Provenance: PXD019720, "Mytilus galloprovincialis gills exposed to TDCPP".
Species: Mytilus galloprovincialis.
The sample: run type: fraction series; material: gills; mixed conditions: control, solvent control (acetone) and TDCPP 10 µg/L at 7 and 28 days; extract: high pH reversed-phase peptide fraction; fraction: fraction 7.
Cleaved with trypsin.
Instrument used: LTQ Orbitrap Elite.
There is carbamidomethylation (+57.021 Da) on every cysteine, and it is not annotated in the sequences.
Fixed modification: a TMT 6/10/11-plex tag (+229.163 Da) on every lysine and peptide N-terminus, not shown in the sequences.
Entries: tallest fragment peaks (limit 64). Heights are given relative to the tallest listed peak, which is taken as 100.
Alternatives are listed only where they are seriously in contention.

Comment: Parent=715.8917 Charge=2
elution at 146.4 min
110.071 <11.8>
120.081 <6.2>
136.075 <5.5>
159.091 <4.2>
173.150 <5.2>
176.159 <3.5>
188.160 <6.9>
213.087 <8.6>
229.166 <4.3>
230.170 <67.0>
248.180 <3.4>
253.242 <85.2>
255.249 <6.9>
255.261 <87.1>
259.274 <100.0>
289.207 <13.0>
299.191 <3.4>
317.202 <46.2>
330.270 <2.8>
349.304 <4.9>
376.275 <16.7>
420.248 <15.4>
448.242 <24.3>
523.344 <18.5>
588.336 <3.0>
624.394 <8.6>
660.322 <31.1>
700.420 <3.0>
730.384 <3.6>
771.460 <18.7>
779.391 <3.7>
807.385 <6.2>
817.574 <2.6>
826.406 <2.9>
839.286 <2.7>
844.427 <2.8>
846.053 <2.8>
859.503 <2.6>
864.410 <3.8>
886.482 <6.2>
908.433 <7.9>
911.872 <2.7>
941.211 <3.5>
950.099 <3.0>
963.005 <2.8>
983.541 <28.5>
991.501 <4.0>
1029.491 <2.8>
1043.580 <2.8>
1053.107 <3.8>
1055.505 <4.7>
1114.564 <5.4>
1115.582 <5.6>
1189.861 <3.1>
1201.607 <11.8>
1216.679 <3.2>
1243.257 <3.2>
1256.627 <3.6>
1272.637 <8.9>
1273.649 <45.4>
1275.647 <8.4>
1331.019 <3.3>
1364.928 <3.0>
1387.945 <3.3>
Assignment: SMPDFTFK
ID confidence: 99%
Not ruled out: none
Molecular formula: C61[13C]8H105N11[15N]2O17S
Calculated mass: 1429.7681 Da
Protein match: Uncharacterized protein (MGAL_10B076897, A0A8B6DI09)
Residues: 71-78
Organism: Mytilus galloprovincialis
Measured neutral mass: 1429.769 Da
Order taken from the database: none
Fragment ions:
* 376.275 = y1
* 523.344 = y2
* 624.394 = y3
* 771.460 = y4
* 886.482 = y5
* 983.541 = y6
* 1114.564 = y7
* 317.202 = b1
* 448.242 = b2
* 660.322 = b4
* 807.385 = b5
* 908.433 = b6
* 1055.505 = b7
* 289.207 = a1
* 420.248 = a2
* 779.391 = a5
* 120.081 = immonium F
* 230.170 = tag ion